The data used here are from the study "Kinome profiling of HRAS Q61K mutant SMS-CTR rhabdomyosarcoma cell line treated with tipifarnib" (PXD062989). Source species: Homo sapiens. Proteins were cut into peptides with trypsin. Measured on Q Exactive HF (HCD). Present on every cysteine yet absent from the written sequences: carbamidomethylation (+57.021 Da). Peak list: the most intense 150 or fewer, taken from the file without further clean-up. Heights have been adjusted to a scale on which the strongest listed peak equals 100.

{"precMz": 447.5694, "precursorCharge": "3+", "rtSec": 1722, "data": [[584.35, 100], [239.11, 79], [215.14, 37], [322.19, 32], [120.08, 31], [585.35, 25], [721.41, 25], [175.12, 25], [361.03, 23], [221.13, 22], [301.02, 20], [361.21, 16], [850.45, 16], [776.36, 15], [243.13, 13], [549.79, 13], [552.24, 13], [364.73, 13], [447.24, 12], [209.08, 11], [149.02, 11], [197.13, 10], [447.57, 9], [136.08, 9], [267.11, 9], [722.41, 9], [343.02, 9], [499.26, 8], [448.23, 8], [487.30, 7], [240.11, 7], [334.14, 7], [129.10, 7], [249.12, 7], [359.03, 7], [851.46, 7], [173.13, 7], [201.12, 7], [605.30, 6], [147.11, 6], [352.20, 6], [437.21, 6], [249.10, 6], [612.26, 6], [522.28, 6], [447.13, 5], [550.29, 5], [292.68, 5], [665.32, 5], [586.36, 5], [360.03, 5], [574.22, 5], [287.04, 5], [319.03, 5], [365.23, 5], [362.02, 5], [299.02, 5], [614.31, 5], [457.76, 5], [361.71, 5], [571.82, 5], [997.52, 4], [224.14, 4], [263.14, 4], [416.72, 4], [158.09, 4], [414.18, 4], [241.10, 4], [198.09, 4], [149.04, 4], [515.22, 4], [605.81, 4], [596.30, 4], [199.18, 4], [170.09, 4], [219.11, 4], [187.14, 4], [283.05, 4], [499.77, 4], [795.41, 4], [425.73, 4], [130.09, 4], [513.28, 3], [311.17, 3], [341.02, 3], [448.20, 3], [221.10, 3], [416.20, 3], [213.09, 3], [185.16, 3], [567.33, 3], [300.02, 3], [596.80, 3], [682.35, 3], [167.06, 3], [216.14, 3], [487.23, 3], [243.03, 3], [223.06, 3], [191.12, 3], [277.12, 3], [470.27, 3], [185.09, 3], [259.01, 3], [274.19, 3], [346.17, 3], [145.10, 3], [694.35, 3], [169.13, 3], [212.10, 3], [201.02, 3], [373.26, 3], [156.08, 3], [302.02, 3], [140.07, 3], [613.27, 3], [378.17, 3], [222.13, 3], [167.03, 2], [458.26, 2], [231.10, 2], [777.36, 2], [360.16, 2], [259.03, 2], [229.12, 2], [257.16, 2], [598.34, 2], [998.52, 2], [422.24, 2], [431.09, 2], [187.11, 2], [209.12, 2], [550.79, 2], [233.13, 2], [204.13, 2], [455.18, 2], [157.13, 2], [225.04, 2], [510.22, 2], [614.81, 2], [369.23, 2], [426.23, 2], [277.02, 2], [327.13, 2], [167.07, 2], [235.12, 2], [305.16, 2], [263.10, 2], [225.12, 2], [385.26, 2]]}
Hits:
- LETFEHPNVVR, probability 0.99
Modified residues: none; Formula: C60H93N17O18; Calculated monoisotopic mass: 1339.6884 Da; Share of listed intensity explained: 41%; Bonds covered: 10 of 10; Source protein: Cyclin-dependent kinase 6 (CDK6, Q00534); Taxon: Homo sapiens
Assigned peaks:
mz,ion
120.08,immonium F
158.09,y1-NH3
175.12,y1
215.14,a2
216.14,a2 M+1
225.12,b2-H2O
243.13,b2
257.16,y2-NH3
274.19,y2
292.68,y5²⁺
311.17,internal PNV
360.16,internal ETF-H2O
361.21,y6²⁺
361.71,y6²⁺ M+1
373.26,y3
378.17,internal ETF
414.18,internal FEH
416.72,y7-H2O²⁺
425.73,y7²⁺
426.23,y7²⁺ M+1
448.23,internal HPNV
470.27,y4-NH3
487.30,y4
499.26,y8²⁺
499.77,y8²⁺ M+1
515.22,internal TFEH
549.79,y9²⁺
550.29,y9²⁺ M+1
550.79,y9²⁺ M+2
567.33,y5-NH3
584.35,y5
585.35,y5 M+1
586.36,y5 M+2
605.30,y10-H2O²⁺
605.81,y10-H2O²⁺ M+1
614.31,y10²⁺
614.81,y10²⁺ M+1
721.41,y6
722.41,y6 M+1
850.45,y7
851.46,y7 M+1
997.52,y8
998.52,y8 M+1